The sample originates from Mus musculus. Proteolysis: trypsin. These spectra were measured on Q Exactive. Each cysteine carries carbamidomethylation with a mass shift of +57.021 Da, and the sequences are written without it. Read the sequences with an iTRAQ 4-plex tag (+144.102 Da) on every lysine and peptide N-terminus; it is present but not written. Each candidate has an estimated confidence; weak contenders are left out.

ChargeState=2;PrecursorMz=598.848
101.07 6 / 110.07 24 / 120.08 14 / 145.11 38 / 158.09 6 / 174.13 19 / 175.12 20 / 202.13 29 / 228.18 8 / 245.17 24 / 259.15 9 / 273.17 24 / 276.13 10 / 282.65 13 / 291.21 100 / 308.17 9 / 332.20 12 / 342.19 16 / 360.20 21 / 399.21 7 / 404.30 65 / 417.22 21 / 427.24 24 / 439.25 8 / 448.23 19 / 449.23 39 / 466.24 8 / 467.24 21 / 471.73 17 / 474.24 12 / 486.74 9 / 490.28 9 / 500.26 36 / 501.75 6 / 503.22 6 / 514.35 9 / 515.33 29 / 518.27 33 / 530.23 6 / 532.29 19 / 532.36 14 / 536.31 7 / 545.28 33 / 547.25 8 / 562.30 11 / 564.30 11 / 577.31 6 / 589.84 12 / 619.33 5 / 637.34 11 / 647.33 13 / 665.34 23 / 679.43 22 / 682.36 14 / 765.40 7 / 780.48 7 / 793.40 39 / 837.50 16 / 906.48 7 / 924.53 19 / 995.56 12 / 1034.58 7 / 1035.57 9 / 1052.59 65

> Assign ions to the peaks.
- 291.21: y1 +K
- 404.30: y2 +L
- 532.36: y3 +Q
- 679.43: y4 +F
- 780.48: y5 +T
- 837.50: y6 +G
- 924.53: y7 +S
- 995.56: y8 +A
- 202.13: b1 +G
- 273.17: b2 +A
- 360.20: b3 +S
- 417.22: b4 +G
- 518.27: b5 +T
- 665.34: b6 +F
- 793.40: b7 +Q
- 906.48: b8 +L
- 514.35: y3-H2O
- 515.33: y3-NH3
- 342.19: b3-H2O
- 399.21: b4-H2O
- 500.26: b5-H2O
- 647.33: b6-H2O
- 174.13: a1
- 245.17: a2
- 332.20: a3
- 490.28: a5
- 637.34: a6
- 765.40: a7
- 589.84: precursor-H2O++
- 276.13: int FQ
- 101.07: immonium Q
- 120.08: immonium F
- 145.11: intact tag

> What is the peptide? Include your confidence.
GASGTFQLK, 0.99

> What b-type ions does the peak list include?
b1, b2, b3, b4, b5, b6, b7 and b8.

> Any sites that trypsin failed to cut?
No missed sites.

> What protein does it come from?
Heterochromatin protein 1-binding protein 3 (Hp1bp3, Q3TEA8), residues 321 to 329.

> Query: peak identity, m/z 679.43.
m/z 679.43 represents y4, namely the last 4 residues (FQLK), charge 1+.